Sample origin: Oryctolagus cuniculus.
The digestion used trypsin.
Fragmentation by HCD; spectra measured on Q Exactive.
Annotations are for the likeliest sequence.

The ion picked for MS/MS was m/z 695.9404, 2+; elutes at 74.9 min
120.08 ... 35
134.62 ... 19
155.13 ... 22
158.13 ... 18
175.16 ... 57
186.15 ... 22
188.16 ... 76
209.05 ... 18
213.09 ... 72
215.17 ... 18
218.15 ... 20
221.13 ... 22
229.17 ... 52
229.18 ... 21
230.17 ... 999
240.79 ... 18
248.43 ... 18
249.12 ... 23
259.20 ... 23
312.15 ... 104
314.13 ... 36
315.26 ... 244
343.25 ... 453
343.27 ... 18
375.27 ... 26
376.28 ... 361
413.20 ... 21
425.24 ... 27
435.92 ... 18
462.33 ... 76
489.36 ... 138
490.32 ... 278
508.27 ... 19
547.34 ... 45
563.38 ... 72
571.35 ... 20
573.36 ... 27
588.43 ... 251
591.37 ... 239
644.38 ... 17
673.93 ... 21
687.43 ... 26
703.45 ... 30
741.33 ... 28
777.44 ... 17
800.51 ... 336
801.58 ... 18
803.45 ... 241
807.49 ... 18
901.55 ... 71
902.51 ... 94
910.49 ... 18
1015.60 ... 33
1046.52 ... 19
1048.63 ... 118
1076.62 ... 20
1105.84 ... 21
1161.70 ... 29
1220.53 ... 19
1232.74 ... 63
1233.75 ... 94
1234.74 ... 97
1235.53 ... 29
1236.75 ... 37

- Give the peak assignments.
  y1: 376.28
y2: 489.36
y3: 588.43
y4: 703.45
y5: 800.51
y6: 901.55
y7: 1048.63
b1: 343.25
b2: 490.32
b3: 591.37
b5: 803.45
b7: 1015.60
b3-H2O: 573.36
a1: 315.26
a2: 462.33
a3: 563.38
precursor-NH3++: 687.43
int(PD): 213.09
int(FT-CO): 221.13
int(FT): 249.12
int(PDV): 312.15
int(TPD): 314.13
int(TPDV): 413.20
int(PDVI): 425.24
immonium F: 120.08
cleaved tag: 230.17

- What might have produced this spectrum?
  1. (+229.16)-LFTPDVIK(+229.16), probability 99%

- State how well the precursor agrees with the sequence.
  Calculation gives m/z 695.9391, hence an error of +1.8 ppm.

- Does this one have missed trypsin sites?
  No missed cleavages.

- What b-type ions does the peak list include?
  b1, b2, b3, b5 and b7.

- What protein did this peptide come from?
  Malic enzyme (ME2, G1T3A6), residues 398 to 405.